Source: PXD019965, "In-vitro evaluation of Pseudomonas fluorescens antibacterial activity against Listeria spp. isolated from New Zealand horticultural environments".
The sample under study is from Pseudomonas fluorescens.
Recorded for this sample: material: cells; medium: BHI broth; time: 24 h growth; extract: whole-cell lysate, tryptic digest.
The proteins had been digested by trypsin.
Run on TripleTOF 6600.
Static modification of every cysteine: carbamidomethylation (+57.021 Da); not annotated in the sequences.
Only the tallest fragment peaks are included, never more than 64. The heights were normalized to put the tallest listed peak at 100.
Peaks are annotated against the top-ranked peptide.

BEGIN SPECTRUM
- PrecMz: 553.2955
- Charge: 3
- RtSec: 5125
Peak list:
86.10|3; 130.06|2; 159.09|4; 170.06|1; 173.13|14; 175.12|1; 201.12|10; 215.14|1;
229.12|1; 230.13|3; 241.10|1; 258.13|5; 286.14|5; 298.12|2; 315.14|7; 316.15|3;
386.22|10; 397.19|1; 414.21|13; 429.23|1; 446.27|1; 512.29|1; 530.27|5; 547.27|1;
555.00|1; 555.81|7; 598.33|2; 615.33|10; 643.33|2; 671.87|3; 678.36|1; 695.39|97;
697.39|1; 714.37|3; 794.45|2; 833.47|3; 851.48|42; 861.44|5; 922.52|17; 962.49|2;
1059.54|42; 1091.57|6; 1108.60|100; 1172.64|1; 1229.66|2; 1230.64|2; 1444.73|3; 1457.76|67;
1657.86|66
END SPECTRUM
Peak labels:
* 175.12 = y1
* 512.29 = y4
* 643.33 = y5
* 714.37 = y6
* 861.44 = y7
* 962.49 = y8
* 1059.54 = y9
* 530.27 = y9²⁺
* 1172.64 = y10
* 1229.66 = y11
* 615.33 = y11²⁺
* 671.87 = y12²⁺
* 1457.76 = y13
* 201.12 = b2
* 316.15 = b3
* 429.23 = b4
* 173.13 = a2
* 286.14 = int DIG
* 86.10 = imm(L/I)
Top hit: TVDIGLPTFAMHSIR - 0.99
Modified residues: none; Calculated monoisotopic mass: 1656.8658 Da; Mass error: -0.7 ppm; Protein's organism: Pseudomonas fluorescens; Observed mass: 1656.865 Da